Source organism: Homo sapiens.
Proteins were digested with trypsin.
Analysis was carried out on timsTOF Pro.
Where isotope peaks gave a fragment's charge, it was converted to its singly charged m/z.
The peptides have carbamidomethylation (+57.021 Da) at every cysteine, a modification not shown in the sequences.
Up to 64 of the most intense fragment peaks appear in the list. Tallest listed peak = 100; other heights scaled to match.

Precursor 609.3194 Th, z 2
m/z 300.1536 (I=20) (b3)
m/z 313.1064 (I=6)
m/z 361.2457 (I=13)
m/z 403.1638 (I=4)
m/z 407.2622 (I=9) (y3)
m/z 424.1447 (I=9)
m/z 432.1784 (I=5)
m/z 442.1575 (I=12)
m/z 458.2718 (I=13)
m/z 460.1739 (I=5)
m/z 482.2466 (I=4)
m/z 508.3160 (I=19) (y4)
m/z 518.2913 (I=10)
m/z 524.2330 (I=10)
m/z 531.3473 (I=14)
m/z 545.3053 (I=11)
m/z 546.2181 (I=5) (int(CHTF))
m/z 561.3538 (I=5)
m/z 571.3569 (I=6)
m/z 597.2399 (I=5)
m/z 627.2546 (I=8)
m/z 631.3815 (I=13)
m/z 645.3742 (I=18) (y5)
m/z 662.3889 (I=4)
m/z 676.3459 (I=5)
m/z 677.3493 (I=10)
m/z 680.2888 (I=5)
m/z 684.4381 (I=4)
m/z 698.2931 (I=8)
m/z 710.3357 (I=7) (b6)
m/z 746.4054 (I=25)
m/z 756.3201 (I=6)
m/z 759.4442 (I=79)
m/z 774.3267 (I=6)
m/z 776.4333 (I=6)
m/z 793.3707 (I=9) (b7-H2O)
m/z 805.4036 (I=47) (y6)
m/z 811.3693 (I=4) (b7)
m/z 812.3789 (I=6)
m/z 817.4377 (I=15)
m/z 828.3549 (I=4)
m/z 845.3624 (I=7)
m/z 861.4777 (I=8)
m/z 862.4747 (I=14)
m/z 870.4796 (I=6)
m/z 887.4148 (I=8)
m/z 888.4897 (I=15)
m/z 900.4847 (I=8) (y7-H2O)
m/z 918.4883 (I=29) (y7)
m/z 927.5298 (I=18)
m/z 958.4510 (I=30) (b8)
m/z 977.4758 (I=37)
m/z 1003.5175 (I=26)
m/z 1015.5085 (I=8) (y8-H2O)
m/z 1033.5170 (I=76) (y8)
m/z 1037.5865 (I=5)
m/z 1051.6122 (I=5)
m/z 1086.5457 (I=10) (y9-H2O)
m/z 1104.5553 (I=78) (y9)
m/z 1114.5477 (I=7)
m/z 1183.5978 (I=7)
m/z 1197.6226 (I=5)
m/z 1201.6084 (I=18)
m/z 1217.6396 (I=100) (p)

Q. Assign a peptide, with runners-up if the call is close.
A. IADLCHTFIK - almost certain, 99%